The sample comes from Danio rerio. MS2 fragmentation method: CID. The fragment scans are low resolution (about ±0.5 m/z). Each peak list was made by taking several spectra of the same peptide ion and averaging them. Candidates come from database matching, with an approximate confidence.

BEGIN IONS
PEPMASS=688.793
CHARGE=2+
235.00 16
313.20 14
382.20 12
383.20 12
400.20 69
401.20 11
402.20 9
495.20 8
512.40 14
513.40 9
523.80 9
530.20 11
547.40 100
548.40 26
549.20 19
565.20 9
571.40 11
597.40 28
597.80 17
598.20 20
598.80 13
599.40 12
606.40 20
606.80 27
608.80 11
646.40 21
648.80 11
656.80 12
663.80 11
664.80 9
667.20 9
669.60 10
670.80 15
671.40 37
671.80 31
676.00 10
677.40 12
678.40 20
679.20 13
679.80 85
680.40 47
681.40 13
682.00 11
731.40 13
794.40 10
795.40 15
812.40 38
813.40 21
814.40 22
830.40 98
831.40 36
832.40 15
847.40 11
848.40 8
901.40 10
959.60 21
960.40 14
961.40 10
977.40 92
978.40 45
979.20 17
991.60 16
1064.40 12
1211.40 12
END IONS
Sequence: AAGGEGSSNVFSM[Oxidation]F
Certainty: high, 99%
Molecular formula: C58H85N15O22S
Bond coverage: 7 of 13
Protein: Myosin regulatory light chain 2, skeletal muscle isoform A (mylpfa, O93409)
Location: 10-23
Taxon: Danio rerio
Ions assigned: 313.20 -> y_2 | 400.20 -> y_3 | 547.40 -> y_4 | 646.40 -> y_5 | 847.40 -> y_7 | 991.60 -> y_9 | 530.20 -> b_7 | 731.40 -> b_9 | 830.40 -> b_10 | 977.40 -> b_11 | 1064.40 -> b_12 | 1211.40 -> b_13 | 382.20 -> y_3-H2O | 512.40 -> b_7-H2O | 812.40 -> b_10-H2O | 959.60 -> b_11-H2O | 679.80 -> precursor-H2O++ | 401.20 -> y_3 isotope | 548.40 -> y_4 isotope | 831.40 -> b_10 isotope | 960.40 -> b_11-H2O isotope | 978.40 -> b_11 isotope